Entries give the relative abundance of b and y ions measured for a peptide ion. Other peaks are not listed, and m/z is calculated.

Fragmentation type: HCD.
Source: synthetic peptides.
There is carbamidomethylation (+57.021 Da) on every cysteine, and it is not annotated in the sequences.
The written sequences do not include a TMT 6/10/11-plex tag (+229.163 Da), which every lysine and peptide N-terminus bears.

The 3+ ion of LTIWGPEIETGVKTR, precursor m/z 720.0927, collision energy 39
[175.119,35] "y1" / [276.167,8] "y2" / [317.216,3] "y3(2+)" / [343.254,82] "b1" / [366.750,2] "y4(2+)" / [395.261,9] "y5(2+)" /
[444.302,100] "b2" / [445.785,71] "y6(2+)" / [510.306,10] "y7(2+)" / [557.386,88] "b3" / [566.848,43] "y8(2+)" / [631.369,2] "y9(2+)" /
[633.424,9] "y3" / [679.896,37] "y10(2+)" / [708.406,60] "y11(2+)" / [732.493,4] "y4" / [743.465,38] "b4" / [789.514,17] "y5" /
[800.487,59] "b5" / [801.446,61] "y12(2+)" / [857.988,10] "y13(2+)" / [890.562,26] "y6" / [897.540,1] "b6" / [908.512,16] "y14(2+)" /
[942.056,2] "b13(2+)" / [992.580,8] "b14(2+)" / [1019.605,22] "y7" / [1026.582,24] "b7" / [1132.689,10] "y8" / [1139.666,3] "b8" /
[1261.731,7] "y9" / [1268.709,4] "b9" / [1358.784,10] "y10" / [1415.806,16] "y11" / [1426.778,1] "b11" / [1601.885,3] "y12"

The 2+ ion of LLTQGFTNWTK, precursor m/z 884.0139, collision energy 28
[343.254,100] "b1" / [376.276,63] "y1" / [456.338,94] "b2" / [477.323,51] "y2" / [557.386,45] "b3" / [663.403,26] "y3" /
[685.445,53] "b4" / [742.466,24] "b5" / [777.446,27] "y4" / [878.493,39] "y5" / [889.534,29] "b6" / [990.582,20] "b7" /
[1025.562,11] "y6" / [1082.583,49] "y7" / [1104.625,26] "b8" / [1210.642,22] "y8" / [1290.704,11] "b9" / [1311.689,45] "y9" /
[1391.752,14] "b10" / [1424.774,31] "y10"

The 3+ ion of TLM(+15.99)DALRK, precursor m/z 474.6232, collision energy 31
[266.692,1] "y2(2+)" / [331.218,4] "b1" / [358.753,100] "y4(2+)" / [376.276,14] "y1" / [416.266,1] "y5(2+)" / [444.302,8] "b2" /
[523.797,1] "b7(2+)" / [546.326,1] "y7(2+)" / [591.337,1] "b3" / [706.364,19] "b4" / [777.401,3] "b5"

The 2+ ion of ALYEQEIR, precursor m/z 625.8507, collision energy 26
[175.119,24] "y1" / [288.203,91] "y2" / [301.207,16] "b1" / [414.291,12] "b2" / [545.304,20] "y4" / [577.355,8] "b3" /
[674.347,4] "y5" / [706.397,30] "b4" / [834.456,13] "b5" / [837.410,11] "y6" / [950.494,14] "y7" / [963.498,100] "b6" /
[1076.583,16] "b7"

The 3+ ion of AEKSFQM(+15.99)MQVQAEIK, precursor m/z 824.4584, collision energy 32
[301.207,10] "b1" / [376.276,72] "y1" / [394.258,3] "b3(2+)" / [430.250,12] "b2" / [437.774,6] "b4(2+)" / [489.360,54] "y2" /
[511.308,21] "b5(2+)" / [575.337,68] "b6(2+)" / [618.402,53] "y3" / [648.855,34] "b7(2+)" / [689.440,91] "y4" / [714.375,38] "b8(2+)" /
[778.404,100] "b9(2+)" / [817.498,94] "y5" / [827.938,60] "b10(2+)" / [874.540,6] "b4" / [891.968,28] "b11(2+)" / [916.567,56] "y6" /
[927.486,18] "b12(2+)" / [992.008,18] "b13(2+)" / [1021.608,9] "b5" / [1044.625,24] "y7" / [1048.550,7] "b14(2+)" / [1086.084,3] "y14(2+)" /
[1149.667,16] "b6" / [1175.666,10] "y8" / [1555.801,3] "b9"

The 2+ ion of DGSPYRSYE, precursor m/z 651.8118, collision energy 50
[148.060,9] "y1" / [311.124,7] "y2" / [345.197,35] "b1" / [402.219,25] "b2" / [453.238,4] "b6(2+)" / [489.251,100] "b3" /
[554.257,3] "y4" / [586.303,3] "b4" / [717.320,1] "y5" / [749.367,6] "b5" / [814.373,4] "y6" / [958.427,10] "y8"

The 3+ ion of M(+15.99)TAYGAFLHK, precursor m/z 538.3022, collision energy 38
[257.171,84] "y2(2+)" / [313.713,16] "y3(2+)" / [376.276,75] "y1" / [377.206,2] "b1" / [387.247,7] "y4(2+)" / [422.766,2] "y5(2+)" /
[451.276,2] "y6(2+)" / [478.253,4] "b2" / [513.335,100] "y2" / [532.808,1] "y7(2+)" / [549.290,13] "b3" / [568.327,6] "y8(2+)" /
[618.851,2] "y9(2+)" / [626.419,23] "y3" / [712.354,3] "b4" / [769.375,18] "b5" / [773.487,8] "y4" / [840.412,30] "b6" /
[844.524,1] "y5" / [901.546,3] "y6" / [987.481,12] "b7" / [1064.609,1] "y7" / [1100.565,3] "b8"

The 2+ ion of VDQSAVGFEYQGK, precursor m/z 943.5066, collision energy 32
[329.239,35] "b1" / [376.276,27] "y1" / [433.297,48] "y2" / [444.266,100] "b2" / [561.356,24] "y3" / [572.324,26] "b3" /
[659.356,28] "b4" / [724.419,41] "y4" / [730.393,52] "b5" / [829.462,52] "b6" / [853.462,22] "y5" / [886.483,21] "b7" /
[1000.530,15] "y6" / [1033.552,17] "b8" / [1057.552,69] "y7" / [1156.620,28] "y8" / [1162.594,26] "b9" / [1227.657,18] "y9" /
[1314.689,18] "y10" / [1325.657,12] "b10" / [1442.748,28] "y11" / [1453.716,12] "b11" / [1510.738,6] "b12" / [1557.775,22] "y12"

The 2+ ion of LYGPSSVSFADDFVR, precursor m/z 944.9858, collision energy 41
[175.119,80] "y1" / [274.187,8] "y2" / [343.254,100] "b1" / [421.256,88] "y3" / [506.318,40] "b2" / [536.283,76] "y4" /
[563.339,26] "b3" / [651.310,8] "y5" / [722.347,6] "y6" / [747.424,12] "b5" / [834.456,24] "b6" / [869.415,8] "y7" /
[933.524,11] "b7" / [956.447,14] "y8" / [1020.556,15] "b8" / [1142.548,8] "y10" / [1229.580,4] "y11" / [1326.632,12] "y12" /
[1353.689,4] "b11" / [1383.654,22] "y13" / [1468.716,5] "b12" / [1546.717,23] "y14" / [1714.853,4] "b14"

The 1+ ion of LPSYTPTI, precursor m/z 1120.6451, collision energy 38
[233.150,9] "y2" / [330.202,26] "y3" / [343.254,100] "b1" / [431.250,3] "y4" / [440.307,7] "b2" / [527.339,27] "b3" /
[690.402,26] "b4" / [791.450,13] "b5"

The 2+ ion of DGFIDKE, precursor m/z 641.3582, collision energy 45
[148.060,3] "y1" / [345.197,78] "b1" / [402.219,56] "b2" / [505.318,100] "y2" / [549.287,92] "b3" / [620.345,28] "y3" /
[662.371,23] "b4" / [733.429,11] "y4" / [777.398,66] "b5" / [880.498,3] "y5" / [937.519,16] "y6"

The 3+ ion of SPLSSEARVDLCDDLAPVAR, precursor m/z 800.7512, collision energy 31
[175.119,28] "y1" / [246.156,3] "y2" / [317.202,44] "b1" / [442.277,13] "y4" / [508.745,1] "y9(2+)" / [513.314,8] "y5" /
[527.339,5] "b3" / [529.296,12] "b8(2+)" / [578.830,5] "b9(2+)" / [614.371,7] "b4" / [626.398,65] "y6" / [636.343,72] "b10(2+)" /
[692.885,5] "b11(2+)" / [701.403,7] "b5" / [741.425,41] "y7" / [772.901,17] "b12(2+)" / [785.904,89] "y14(2+)" / [830.446,100] "b6" /
[856.452,10] "y8" / [887.928,89] "b14(2+)" / [901.483,5] "b7" / [937.457,5] "y17(2+)" / [944.470,14] "b15(2+)" / [979.988,47] "b16(2+)" /
[1016.483,12] "y9" / [1028.515,3] "b17(2+)" / [1042.526,62] "y19(2+)" / [1078.049,12] "b18(2+)" / [1113.567,16] "b19(2+)" / [1129.567,41] "y10" /
[1244.594,8] "y11" / [1343.662,9] "y12"

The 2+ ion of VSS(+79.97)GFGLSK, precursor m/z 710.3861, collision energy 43
[329.239,100] "b1" / [376.276,65] "y1" / [416.271,33] "b2" / [463.308,74] "y2" / [576.392,15] "y3" / [633.413,35] "y4" /
[780.482,10] "y5" / [837.503,13] "y6"